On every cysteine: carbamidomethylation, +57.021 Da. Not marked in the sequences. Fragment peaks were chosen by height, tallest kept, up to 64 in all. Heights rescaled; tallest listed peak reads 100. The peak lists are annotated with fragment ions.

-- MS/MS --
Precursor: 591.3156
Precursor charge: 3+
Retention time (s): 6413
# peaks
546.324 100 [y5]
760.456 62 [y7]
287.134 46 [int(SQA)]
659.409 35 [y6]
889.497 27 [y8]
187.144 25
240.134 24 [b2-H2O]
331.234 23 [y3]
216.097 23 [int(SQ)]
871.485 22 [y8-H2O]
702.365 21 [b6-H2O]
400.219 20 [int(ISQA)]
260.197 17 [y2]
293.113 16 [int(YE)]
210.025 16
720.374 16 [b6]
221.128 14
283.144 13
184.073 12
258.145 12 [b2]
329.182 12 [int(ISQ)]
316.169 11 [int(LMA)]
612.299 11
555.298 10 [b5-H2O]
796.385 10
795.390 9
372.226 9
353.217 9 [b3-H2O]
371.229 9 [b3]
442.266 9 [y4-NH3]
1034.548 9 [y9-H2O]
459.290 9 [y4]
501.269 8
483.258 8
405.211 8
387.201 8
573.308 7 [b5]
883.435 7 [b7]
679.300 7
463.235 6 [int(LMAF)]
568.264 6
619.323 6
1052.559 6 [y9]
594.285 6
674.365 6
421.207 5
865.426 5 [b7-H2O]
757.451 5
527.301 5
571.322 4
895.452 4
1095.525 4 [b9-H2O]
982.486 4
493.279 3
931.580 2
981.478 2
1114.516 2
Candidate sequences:
1) EKLMAFYETISQAIK (prob. 99%)
Formula: C81H130N18O24S; Monoisotopic mass: 1770.9226 Da; Precursor mass error: +1.3 ppm; Cleavages seen: 11 of 14; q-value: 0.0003; Precursor neutral mass: 1770.925 Da; Order not fixed by the main ion series: E1-K2, M4-A5, I14-K15

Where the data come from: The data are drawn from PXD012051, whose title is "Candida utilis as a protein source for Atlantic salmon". Sampled organism(s): Salmo salar. Experimental condition: material: blood plasma. The proteins were cleaved with trypsin. Acquisition instrument: Q Exactive.